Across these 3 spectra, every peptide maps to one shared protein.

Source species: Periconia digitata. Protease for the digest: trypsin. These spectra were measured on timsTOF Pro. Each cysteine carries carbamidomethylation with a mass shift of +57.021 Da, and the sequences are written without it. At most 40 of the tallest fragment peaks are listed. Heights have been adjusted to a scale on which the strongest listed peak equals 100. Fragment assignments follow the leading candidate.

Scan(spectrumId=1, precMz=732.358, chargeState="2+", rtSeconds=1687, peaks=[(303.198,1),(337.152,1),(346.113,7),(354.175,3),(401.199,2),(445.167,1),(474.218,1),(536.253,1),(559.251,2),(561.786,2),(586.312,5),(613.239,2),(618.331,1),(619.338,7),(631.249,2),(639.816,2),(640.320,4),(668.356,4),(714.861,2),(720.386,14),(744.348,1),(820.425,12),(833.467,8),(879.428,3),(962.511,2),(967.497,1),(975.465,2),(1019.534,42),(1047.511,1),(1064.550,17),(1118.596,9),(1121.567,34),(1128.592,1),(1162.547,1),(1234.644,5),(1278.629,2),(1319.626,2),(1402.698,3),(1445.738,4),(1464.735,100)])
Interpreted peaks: {"619.34": "y5", "720.39": "y6", "833.47": "y7", "962.51": "y8", "1019.53": "y9", "1118.60": "y10", "1278.63": "y11", "639.82": "y11^2+", "346.11": "b3", "631.25": "b6", "613.24": "b6-18", "401.20": "internal GEIT"}
ID: ANCVGEITPEFVK
Confidence: firm, 99%
Other possibilities: none in contention

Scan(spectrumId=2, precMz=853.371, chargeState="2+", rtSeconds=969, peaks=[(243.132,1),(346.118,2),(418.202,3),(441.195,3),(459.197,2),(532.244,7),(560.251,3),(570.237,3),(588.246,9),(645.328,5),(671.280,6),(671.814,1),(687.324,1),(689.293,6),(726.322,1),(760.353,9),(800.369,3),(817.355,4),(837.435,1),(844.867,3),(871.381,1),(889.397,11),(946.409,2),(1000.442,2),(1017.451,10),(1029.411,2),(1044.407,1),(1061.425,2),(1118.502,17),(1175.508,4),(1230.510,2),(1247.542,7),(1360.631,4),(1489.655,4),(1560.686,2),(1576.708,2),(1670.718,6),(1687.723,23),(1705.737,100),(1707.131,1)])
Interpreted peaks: {"418.20": "y3", "532.24": "y4", "645.33": "y5", "760.35": "y6", "889.40": "y7", "1017.45": "y8", "1118.50": "y9", "1247.54": "y10", "1360.63": "y11", "1489.66": "y12", "1576.71": "y13", "346.12": "b3", "588.25": "b5", "689.29": "b6", "817.36": "b7", "946.41": "b8", "1061.43": "b9", "871.38": "y7-18", "1000.44": "y8-17", "1230.51": "y10-17", "671.81": "y11-18^2+", "441.20": "b4-18", "570.24": "b5-18", "671.28": "b6-18", "1044.41": "b9-17", "560.25": "a5", "844.87": "parent-17^2+", "1705.74": "parent", "243.13": "internal EL"}
ID: ESELETQEDLNNER
Confidence: firm, 99%
Other possibilities: none in contention

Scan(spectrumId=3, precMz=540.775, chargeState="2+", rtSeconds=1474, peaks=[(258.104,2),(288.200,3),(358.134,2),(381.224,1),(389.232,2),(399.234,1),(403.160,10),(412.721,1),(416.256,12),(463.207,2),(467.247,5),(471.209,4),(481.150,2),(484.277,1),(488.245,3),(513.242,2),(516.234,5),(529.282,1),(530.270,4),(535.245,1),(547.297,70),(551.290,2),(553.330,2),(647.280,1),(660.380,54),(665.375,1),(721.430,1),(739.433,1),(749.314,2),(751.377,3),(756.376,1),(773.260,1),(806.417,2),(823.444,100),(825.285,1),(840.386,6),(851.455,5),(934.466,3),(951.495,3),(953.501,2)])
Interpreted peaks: {"288.20": "y2", "416.26": "y3", "547.30": "y4", "660.38": "y5", "823.44": "y6", "951.50": "y7", "258.10": "b2", "399.23": "y3-17", "529.28": "y4-18", "530.27": "y4-17", "806.42": "y6-17", "934.47": "y7-17", "403.16": "b3-18", "516.23": "b4-18", "647.28": "b5-18"}
ID: EQYLMQIR
Confidence: firm, 99%
Other possibilities: none in contention

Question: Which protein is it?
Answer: DNA replication licensing factor MCM6 (PDIGIT_LOCUS1889, A0A9W4XHM4).

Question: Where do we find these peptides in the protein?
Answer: ANCVGEITPEFVK (773-785), ESELETQEDLNNER (906-919), EQYLMQIR (932-939).

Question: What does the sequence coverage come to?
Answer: covered=35; length=970 residues; coverage=4%